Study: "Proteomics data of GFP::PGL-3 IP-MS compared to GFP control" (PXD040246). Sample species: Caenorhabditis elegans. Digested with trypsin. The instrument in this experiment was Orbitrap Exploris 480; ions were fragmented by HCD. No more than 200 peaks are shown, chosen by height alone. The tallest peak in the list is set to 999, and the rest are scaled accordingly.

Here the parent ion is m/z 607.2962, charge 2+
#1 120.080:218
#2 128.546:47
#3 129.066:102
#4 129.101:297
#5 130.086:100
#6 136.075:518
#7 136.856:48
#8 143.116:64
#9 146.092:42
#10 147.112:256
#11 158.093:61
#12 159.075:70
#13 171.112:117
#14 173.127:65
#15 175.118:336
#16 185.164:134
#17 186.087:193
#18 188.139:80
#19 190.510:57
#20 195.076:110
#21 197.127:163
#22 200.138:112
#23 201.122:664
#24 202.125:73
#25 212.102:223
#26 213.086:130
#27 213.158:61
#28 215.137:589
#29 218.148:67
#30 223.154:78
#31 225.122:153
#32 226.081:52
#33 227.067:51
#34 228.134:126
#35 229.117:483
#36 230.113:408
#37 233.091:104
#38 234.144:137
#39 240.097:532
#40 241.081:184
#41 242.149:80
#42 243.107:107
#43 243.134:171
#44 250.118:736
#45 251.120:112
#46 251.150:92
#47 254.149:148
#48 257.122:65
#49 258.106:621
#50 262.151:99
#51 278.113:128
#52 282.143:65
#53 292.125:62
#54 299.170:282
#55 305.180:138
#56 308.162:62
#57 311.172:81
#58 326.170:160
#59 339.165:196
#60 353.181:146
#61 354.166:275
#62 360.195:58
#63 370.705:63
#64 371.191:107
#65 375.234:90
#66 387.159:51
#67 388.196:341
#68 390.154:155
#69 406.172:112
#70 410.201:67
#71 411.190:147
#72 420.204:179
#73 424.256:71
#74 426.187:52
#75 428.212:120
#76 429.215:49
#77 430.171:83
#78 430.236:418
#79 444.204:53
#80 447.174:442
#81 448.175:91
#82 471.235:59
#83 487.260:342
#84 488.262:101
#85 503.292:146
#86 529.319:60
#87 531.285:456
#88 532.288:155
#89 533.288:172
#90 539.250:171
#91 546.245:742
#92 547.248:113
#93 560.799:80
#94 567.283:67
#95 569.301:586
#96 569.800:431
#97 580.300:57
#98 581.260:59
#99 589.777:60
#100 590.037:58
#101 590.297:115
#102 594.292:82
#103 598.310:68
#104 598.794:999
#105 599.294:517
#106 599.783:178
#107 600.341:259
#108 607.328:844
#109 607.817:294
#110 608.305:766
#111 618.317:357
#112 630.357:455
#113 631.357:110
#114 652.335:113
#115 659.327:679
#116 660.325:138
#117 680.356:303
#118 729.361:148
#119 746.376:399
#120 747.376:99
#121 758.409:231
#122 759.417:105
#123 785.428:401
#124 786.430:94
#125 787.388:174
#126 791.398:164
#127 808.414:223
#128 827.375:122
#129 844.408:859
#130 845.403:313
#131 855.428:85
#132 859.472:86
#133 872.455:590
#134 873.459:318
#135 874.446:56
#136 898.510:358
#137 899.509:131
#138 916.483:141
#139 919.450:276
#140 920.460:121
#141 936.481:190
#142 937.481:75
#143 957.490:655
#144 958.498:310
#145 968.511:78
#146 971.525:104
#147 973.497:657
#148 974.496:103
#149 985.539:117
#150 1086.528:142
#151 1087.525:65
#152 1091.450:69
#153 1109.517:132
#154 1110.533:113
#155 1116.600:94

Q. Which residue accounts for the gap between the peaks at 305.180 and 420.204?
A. Difference 115.024, in line with aspartate (D) (residue mass 115.027).

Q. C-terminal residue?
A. Lysine, K.

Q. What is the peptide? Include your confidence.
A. NYQQFIDASK 99%

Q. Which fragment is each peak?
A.
m/z 120.080: Imm-F
m/z 129.101: y1-18
m/z 130.086: y1-17
m/z 136.075: Imm-Y
m/z 147.112: y1
m/z 234.144: y2
m/z 250.118: a2
m/z 251.120: a2 M+1
m/z 278.113: b2
m/z 305.180: y3
m/z 406.172: b3
m/z 420.204: y4
m/z 533.288: y5
m/z 680.356: y6
m/z 791.398: y7-17
m/z 808.414: y7
m/z 919.450: y8-17
m/z 920.460: y8-17 M+1
m/z 936.481: y8
m/z 937.481: y8 M+1

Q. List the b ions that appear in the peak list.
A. b2 and b3.

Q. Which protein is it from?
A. Exocyst component Exo84 C-terminal domain-containing protein (exoc-8, Q95Q35), residues 61 to 70.

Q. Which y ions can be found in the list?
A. y1, y2, y3, y4, y5, y6, y7 and y8.